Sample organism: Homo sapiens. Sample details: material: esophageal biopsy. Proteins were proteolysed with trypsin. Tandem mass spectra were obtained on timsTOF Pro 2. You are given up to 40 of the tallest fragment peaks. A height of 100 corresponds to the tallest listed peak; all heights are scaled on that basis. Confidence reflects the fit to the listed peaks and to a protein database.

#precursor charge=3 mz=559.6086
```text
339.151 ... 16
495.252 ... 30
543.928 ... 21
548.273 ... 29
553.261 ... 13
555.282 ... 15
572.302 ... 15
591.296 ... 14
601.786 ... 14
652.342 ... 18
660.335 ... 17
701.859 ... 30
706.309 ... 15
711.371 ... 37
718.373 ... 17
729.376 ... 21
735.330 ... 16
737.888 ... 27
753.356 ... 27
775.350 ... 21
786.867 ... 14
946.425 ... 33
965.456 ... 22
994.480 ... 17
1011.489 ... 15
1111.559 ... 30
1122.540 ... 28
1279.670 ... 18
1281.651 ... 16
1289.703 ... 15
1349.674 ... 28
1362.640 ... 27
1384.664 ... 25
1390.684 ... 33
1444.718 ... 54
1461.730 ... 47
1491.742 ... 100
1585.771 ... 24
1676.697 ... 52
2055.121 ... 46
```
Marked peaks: no ion series assigned
Peptide matches: not identified
Neutral mass: 1675.804 Da